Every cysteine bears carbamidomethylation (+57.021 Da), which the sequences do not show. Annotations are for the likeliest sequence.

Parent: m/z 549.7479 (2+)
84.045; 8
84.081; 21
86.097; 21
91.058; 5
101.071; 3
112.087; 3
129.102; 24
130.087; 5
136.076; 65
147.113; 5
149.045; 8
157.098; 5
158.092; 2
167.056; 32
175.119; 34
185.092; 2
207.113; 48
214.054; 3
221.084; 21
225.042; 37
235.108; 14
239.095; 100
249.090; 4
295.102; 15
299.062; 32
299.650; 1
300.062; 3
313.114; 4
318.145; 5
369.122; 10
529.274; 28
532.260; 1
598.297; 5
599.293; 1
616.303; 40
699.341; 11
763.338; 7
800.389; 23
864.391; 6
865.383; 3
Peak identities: 175.119 y1 | 529.274 y4 | 616.303 y5 | 763.338 y6 | 864.391 y7 | 235.108 b2 | 158.092 y1-NH3 | 598.297 y5-H2O | 299.650 y5-H2O²⁺ | 699.341 y6-CH4SO | 800.389 y7-CH4SO | 318.145 b3-H2O | 207.113 a2 | 84.045 imm. E-H2O | 101.071 imm. Q | 112.087 imm. R-NH3 | 136.076 imm. Y
Possible sequences:
1) AYTM(ox)SPQER - 99%
Modifications: oxidation on M4 | Precursor mass error: +0.1 ppm | Explained intensity: 45% | Bond coverage: 5 of 8 | From protein: Mitochondrial ATP-dependent zinc metallopeptidase (LMXM_33_1060, E9B4S8) | Organism: Leishmania mexicana | Neutral mass: 1097.481 Da

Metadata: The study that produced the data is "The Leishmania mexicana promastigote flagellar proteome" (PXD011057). The sample was sourced from Leishmania mexicana MHOM/GT/2001/U1103. Sample details: run type: fraction series; time: promastigote stage; material: deflagellated cell bodies; extract: detergent-soluble (1% octylglucoside supernatant); fraction: gel slice 3. Protein digestion was performed with trypsin. The data come from Q Exactive.